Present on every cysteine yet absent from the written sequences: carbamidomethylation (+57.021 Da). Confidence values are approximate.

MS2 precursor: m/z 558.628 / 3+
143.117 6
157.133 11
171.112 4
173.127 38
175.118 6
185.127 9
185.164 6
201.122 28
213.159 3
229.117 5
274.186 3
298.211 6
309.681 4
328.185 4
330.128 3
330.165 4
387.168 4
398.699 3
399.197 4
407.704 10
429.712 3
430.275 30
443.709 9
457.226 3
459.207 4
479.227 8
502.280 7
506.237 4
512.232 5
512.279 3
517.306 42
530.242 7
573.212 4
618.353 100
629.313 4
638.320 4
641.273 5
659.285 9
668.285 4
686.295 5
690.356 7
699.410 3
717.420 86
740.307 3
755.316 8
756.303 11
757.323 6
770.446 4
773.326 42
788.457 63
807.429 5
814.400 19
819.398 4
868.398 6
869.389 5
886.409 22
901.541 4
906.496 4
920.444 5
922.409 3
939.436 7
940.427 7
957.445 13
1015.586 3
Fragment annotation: 143.12 is int AV-CO; 157.13 is int IA-CO; 171.11 is int AV; 173.13 is a(2); 175.12 is y(1); 185.13 is int IA; 201.12 is b(2); 229.12 is int VE; 274.19 is y(2); 309.68 is y(6) 2+; 330.13 is int EEA; 330.17 is b(3); 430.28 is y(4); 459.21 is b(4); 512.23 is b(5)-H2O; 517.31 is y(5); 530.24 is b(5); 618.35 is y(6); 641.27 is b(6)-H2O; 659.29 is b(6); 699.41 is y(7)-H2O; 717.42 is y(7); 755.32 is b(7)-H2O; 756.30 is b(7)-NH3; 770.45 is y(8)-H2O; 773.33 is b(7); 788.46 is y(8); 868.40 is b(8)-H2O; 869.39 is b(8)-NH3; 886.41 is b(8); 901.54 is y(9); 939.44 is b(9)-H2O; 940.43 is b(9)-NH3; 957.45 is b(9); 1015.59 is y(10)
Leading candidate: TVEEAENIAVTSGVVR (confidence 99%)
PTMs: none
Calculated monoisotopic mass: 1672.8632 Da
Bond coverage: 13 of 15
Source protein: Gamma-synuclein (SNCG, O76070)
Location: 81-96
Taxon: Homo sapiens
Neutral mass: 1672.862 Da
Order not fixed by the main ion series: T1-V2, G13-V14

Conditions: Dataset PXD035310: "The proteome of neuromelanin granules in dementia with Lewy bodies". Material from Homo sapiens was analysed. enzyme=trypsin. The instrument in this experiment was Orbitrap Fusion Lumos; ions were fragmented by HCD.